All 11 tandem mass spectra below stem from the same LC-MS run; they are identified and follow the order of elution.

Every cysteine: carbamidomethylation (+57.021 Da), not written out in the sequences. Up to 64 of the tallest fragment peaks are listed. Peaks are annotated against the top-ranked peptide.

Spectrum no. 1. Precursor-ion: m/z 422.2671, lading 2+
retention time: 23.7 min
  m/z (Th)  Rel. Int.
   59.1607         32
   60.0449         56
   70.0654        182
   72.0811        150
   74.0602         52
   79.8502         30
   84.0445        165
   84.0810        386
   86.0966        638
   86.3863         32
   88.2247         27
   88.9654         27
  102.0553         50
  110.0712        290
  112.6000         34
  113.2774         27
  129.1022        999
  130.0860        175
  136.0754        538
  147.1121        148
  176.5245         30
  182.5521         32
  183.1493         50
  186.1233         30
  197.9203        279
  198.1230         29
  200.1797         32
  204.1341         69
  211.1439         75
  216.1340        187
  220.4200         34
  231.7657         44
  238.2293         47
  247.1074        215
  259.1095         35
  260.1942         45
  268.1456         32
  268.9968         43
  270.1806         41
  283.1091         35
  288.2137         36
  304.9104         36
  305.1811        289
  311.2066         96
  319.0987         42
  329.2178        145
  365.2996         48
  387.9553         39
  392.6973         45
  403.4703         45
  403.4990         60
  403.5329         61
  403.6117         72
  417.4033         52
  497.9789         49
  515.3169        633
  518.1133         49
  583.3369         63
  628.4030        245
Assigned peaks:
60.0449,a1
70.0654,Imm-P
74.0602,Imm-T
84.0810,Imm-K-NH3
86.0966,Imm-L/I
129.1022,y1-H2O
130.0860,y1-NH3
147.1121,y1
186.1233,y2-H2O
198.1230,b2-H2O
204.1341,y2
216.1340,b2
270.1806,b5++
305.1811,y3
311.2066,b3-H2O
329.2178,b3
515.3169,y5
628.4030,y6
Peptide call: SKLPITGK (99%)
Source protein: Putative macroglobulin/complement (A0A3Q0KJ08)
Neutral mass: 842.520 Da

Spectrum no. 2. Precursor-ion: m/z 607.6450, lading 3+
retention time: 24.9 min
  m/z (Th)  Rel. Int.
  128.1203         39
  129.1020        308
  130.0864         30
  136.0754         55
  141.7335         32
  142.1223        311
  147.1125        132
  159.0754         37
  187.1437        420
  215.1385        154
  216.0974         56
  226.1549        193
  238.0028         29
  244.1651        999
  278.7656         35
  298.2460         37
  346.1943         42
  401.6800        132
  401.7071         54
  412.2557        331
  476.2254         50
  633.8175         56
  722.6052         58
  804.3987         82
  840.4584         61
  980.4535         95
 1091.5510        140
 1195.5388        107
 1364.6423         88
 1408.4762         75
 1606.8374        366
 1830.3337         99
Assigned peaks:
129.1020,y1-H2O
130.0864,y1-NH3
147.1125,y1
159.0754,int TG
187.1437,a2
215.1385,b2
216.0974,int TN
226.1549,y2-H2O
244.1651,y2
412.2557,y4
840.4584,y8
1091.5510,y10
Peptide call: ITGGTGSGVNHNVTNPAPK (90%)
Source protein: Serine/threonine kinase (A0A3Q0KQK0)
Neutral mass: 1819.913 Da

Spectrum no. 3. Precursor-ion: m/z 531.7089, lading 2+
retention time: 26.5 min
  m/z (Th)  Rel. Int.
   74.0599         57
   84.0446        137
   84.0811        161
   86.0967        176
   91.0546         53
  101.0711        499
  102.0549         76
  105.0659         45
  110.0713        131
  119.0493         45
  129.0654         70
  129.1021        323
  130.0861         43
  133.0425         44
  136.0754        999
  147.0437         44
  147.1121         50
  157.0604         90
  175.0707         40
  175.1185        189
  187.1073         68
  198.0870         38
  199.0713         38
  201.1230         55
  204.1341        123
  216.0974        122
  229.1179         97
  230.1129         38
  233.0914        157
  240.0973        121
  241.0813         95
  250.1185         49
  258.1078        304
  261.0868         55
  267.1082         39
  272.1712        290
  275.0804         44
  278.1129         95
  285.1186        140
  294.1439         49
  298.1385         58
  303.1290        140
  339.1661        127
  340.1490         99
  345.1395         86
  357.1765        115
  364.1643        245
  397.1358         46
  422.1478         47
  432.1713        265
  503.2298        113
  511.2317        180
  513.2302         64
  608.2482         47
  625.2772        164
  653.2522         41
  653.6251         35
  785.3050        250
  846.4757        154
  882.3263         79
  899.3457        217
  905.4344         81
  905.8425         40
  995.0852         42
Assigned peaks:
84.0811,Imm-K-NH3
129.1021,y1-H2O
130.0861,y1-NH3
133.0425,Imm-C(cam)
136.0754,Imm-Y
147.1121,y1
187.1073,y2-NH3
204.1341,y2
250.1185,a2
261.0868,b2-NH3
278.1129,b2
364.1643,y3
422.1478,int CNF
511.2317,y4
608.2482,y5-NH3
625.2772,y5
785.3050,y6
882.3263,y7-NH3
899.3457,y7
Peptide call: YNCNFCGK (99%)
Neutral mass: 1061.403 Da

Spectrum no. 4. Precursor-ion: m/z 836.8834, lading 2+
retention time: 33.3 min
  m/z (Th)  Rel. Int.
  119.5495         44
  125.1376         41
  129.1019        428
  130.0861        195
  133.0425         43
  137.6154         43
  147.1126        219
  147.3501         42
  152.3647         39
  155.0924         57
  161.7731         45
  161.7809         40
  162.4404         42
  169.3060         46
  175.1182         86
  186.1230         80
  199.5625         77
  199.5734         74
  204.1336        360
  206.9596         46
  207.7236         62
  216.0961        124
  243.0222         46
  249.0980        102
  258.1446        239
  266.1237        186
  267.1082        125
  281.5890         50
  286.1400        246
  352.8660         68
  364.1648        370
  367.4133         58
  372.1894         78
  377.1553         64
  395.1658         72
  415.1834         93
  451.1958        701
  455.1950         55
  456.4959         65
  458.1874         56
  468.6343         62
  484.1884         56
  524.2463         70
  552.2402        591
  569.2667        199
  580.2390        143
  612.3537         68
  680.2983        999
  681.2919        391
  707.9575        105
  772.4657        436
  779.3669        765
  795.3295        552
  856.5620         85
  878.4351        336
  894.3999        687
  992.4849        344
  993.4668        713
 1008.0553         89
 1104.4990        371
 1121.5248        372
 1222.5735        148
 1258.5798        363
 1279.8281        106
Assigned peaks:
129.1019,y1-H2O
130.0861,y1-NH3
133.0425,Imm-C(cam)
147.1126,y1
186.1230,y2-H2O
204.1336,y2
216.0961,int NT
249.0980,int EH-H2O
258.1446,a3
266.1237,int HQ
267.1082,int EH
286.1400,b3
364.1648,y3
377.1553,int EHQ-H2O
395.1658,int EHQ
415.1834,b4
451.1958,y4
524.2463,a5
552.2402,b5
580.2390,y5
680.2983,b6
681.2919,y6
779.3669,b7
795.3295,y7
878.4351,b8
894.3999,y8
992.4849,b9
993.4668,y9
1104.4990,y10-NH3
1121.5248,y10
1222.5735,b11
1258.5798,y11
Peptide call: [+42.0106]-SGVEHQVVNTESCGK (99%)
Source protein: Family S33 non-peptidase homologue (S33 family) (A0A3Q0KUE1)
Neutral mass: 1671.752 Da

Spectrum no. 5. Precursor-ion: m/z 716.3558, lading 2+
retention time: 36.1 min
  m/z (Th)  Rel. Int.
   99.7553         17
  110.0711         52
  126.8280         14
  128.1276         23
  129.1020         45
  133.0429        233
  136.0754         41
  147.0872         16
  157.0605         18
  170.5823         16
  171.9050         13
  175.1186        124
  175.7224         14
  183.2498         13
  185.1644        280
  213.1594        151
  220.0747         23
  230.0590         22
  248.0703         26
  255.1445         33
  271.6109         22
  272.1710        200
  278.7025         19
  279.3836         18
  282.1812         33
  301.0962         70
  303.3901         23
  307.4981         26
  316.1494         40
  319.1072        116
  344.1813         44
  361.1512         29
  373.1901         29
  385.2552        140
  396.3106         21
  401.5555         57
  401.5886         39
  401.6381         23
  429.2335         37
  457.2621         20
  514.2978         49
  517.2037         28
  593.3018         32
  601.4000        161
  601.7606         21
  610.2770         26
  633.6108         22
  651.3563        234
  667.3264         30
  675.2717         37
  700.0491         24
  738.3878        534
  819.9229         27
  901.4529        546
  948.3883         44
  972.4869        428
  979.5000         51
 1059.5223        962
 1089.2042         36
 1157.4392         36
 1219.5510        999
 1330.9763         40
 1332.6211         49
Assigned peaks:
110.0711,Imm-H
133.0429,Imm-C(cam)
136.0754,Imm-Y
175.1186,y1
185.1644,a2
213.1594,b2
220.0747,int CS-CO
230.0590,int CS-H2O
248.0703,int CS
255.1445,y2-NH3
272.1710,y2
301.0962,int CSA-H2O
319.1072,int CSA
361.1512,int LCS
373.1901,b3
385.2552,y3
514.2978,y4
517.2037,int YSHE
601.7606,y10-NH3++
610.2770,y10++
651.3563,y5
738.3878,y6
901.4529,y7
972.4869,y8
1059.5223,y9
1219.5510,y10
Peptide call: VLCSAYSHELPR (99%)
Source protein: Large ribosomal subunit protein uL18 (A0A5K4FC15)
Neutral mass: 1430.697 Da

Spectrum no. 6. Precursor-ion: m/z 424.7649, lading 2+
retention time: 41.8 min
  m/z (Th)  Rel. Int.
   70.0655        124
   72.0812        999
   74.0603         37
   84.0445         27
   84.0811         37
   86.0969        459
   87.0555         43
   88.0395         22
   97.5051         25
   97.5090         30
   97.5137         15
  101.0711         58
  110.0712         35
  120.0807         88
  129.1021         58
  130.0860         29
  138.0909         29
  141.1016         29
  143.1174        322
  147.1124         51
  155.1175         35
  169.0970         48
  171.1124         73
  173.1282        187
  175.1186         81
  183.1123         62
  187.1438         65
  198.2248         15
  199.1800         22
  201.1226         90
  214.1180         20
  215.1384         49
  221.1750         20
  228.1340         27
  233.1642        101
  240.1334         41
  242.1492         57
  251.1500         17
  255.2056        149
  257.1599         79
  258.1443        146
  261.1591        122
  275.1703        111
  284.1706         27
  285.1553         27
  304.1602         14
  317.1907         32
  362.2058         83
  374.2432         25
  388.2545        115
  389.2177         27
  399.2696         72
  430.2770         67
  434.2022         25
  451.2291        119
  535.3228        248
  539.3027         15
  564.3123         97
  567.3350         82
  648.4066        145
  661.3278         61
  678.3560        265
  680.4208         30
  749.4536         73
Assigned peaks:
72.0812,Imm-V
74.0603,Imm-T
84.0445,Imm-Q-NH3
84.0811,Imm-K-NH3
86.0969,Imm-L/I
101.0711,Imm-Q
120.0807,Imm-F
129.1021,y1-H2O
130.0860,y1-NH3
147.1124,y1
173.1282,a2
183.1123,b2-H2O
187.1438,int TI-CO
201.1226,b2
215.1384,int TI
233.1642,int IF-CO
242.1492,int IQ
257.1599,y2-H2O
258.1443,y2-NH3
261.1591,int IF
275.1703,y2
362.2058,int TIF
374.2432,int IFI
388.2545,y3
389.2177,int FIQ
535.3228,y4
648.4066,y5
749.4536,y6
Peptide call: VTIFIQK (99%)
Neutral mass: 847.515 Da
Looks chimeric with: AVNLFER [z=2] - b2 171.1124, y1 175.1186, b3 285.1553, y2 304.1602, y3 451.2291, y4 564.3123, y5 678.3560

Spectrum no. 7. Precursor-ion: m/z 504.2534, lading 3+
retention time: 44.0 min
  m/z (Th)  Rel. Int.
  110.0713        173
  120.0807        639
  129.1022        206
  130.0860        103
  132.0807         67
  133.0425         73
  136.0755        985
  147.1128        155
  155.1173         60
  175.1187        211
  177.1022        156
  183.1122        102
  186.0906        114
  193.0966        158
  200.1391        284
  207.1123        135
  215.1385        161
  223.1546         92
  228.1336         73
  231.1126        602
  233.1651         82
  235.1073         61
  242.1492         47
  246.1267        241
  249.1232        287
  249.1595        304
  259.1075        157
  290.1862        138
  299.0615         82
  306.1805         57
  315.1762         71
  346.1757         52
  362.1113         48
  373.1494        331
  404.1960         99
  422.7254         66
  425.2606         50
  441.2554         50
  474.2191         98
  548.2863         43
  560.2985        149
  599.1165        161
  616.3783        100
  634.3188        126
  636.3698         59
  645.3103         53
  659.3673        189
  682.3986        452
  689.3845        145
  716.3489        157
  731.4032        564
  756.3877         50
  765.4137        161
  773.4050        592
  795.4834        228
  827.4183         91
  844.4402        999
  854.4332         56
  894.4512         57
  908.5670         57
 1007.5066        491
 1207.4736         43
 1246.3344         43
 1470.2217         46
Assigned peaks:
120.0807,Imm-F
129.1022,y1-H2O
130.0860,y1-NH3
133.0425,Imm-C(cam)
136.0755,Imm-Y
147.1128,y1
200.1391,int NL-CO
207.1123,int YA-CO
228.1336,int NL
235.1073,int YA
249.1232,a2
259.1075,b2-H2O
373.1494,b3-H2O
404.1960,y3
422.7254,y7++
441.2554,int ANVR
560.2985,y4
659.3673,y5
756.3877,y6-NH3
773.4050,y6
827.4183,y7-NH3
844.4402,y7
1007.5066,y8
Peptide call: EFNLYANVRPCK (99%)
Source protein: Isocitrate dehydrogenase [NAD] subunit, mitochondrial (A0A3Q0KUU4)
Neutral mass: 1509.738 Da
Looks chimeric with: LQSNCIIGTVHIR [z=3] - y1 175.1187, b2 242.1492, y3 425.2606, y6 682.3986, y7 795.4834, y8 908.5670

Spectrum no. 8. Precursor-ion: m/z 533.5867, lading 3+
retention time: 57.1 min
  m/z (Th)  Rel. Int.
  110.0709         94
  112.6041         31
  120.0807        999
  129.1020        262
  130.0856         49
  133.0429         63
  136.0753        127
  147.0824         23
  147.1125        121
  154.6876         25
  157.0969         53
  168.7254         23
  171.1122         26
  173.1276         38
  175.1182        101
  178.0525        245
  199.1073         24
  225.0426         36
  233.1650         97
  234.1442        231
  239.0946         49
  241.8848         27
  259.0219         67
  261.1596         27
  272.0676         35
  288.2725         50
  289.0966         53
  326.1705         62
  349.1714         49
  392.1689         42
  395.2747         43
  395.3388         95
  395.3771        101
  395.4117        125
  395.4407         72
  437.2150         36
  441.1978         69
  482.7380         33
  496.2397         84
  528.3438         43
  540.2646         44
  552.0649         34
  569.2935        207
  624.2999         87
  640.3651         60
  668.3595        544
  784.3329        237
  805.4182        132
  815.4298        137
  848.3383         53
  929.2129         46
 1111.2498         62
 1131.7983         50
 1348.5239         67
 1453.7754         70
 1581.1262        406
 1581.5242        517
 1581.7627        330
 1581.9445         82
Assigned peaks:
120.0807,Imm-F
129.1020,y1-H2O
130.0856,y1-NH3
133.0429,Imm-C(cam)
147.1125,y1
234.1442,y2
289.0966,int CQ
326.1705,b6-NH3++
349.1714,y3
441.1978,int PLDD
496.2397,y4
540.2646,int PLDDV
569.2935,b5
624.2999,y5
640.3651,a6
668.3595,b6
784.3329,y6
815.4298,b7
Peptide call: KPLDDVFCQFDSK (99%)
Source protein: 2-oxoglutarate dehydrogenase complex component E1 (A0A3Q0KF78)
Neutral mass: 1597.738 Da

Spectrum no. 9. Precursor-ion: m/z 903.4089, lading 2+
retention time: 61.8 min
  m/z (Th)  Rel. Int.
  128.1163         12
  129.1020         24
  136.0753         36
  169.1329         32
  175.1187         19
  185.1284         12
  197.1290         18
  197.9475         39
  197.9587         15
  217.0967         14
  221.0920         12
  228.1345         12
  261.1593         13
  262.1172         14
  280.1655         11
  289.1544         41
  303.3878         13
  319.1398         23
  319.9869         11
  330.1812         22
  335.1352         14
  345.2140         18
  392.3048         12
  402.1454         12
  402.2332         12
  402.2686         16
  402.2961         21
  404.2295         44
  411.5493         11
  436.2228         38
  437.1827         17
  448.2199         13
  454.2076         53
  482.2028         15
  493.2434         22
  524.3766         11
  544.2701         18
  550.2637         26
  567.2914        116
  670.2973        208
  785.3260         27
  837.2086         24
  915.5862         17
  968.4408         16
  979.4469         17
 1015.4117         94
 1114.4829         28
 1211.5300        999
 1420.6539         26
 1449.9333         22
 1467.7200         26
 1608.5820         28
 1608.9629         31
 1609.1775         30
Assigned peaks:
136.0753,Imm-Y
169.1329,int PV-CO
175.1187,y1
197.1290,int PV
221.0920,b2
228.1345,int GGI
262.1172,int GFG
319.1398,int GFGG
454.2076,a5
482.2028,b5
670.2973,y6
785.3260,y7
1015.4117,y9
1114.4829,y10
1211.5300,y11
1420.6539,y14-H2O
Peptide call: YGFGGIPVTEDGYMGSR (99%)
Source protein: Inosine-5'-monophosphate dehydrogenase (G4V9I5)
Neutral mass: 1804.803 Da

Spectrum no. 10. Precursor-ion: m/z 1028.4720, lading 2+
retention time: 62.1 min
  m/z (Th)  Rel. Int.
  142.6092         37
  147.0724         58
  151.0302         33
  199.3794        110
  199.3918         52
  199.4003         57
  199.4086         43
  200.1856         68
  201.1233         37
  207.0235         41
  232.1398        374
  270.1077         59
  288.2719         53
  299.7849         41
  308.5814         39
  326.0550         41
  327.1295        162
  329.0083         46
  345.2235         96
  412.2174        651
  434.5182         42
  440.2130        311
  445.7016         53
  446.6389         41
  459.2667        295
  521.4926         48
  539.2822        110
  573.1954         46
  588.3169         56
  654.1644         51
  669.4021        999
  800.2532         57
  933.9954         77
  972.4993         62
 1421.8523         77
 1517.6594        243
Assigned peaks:
232.1398,y2
270.1077,b3
327.1295,b4
345.2235,y3
412.2174,a5
440.2130,b5
459.2667,y4
539.2822,b6
669.4021,y6
1517.6594,y13
Peptide call: [-17.0265]-QTGGIVDSNQCEDPINIGR (90%)
Source protein: mitogen-activated protein kinase kinase (A0A3Q0KDI9)
Neutral mass: 2054.929 Da

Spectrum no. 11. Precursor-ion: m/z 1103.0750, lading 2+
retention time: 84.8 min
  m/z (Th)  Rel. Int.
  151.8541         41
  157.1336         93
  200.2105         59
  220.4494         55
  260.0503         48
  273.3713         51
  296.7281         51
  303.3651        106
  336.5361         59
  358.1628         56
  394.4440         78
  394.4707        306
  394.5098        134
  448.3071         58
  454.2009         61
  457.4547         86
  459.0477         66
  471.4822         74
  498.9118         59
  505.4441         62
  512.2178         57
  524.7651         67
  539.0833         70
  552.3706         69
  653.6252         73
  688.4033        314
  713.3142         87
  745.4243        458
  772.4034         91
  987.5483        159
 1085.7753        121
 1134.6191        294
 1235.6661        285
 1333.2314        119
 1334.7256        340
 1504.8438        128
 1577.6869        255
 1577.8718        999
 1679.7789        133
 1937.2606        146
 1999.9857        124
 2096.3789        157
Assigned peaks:
157.1336,a2
688.4033,y6
745.4243,y7
987.5483,y9
1134.6191,y10
1235.6661,y11
1334.7256,y12
1504.8438,y14
Peptide call: AITGNDEGLVTFLEGPPFSLK (90%)
Source protein: WD-repeat protein, putative (A0A3Q0KHR2)
Neutral mass: 2204.135 Da

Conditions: Material from Schistosoma mansoni was analysed. Conditions of this sample: material: esophageal fragment of adult worm; time: adult, 45 days after mouse infection. Enzymatic digestion was performed using trypsin. Spectra from Q Exactive HF.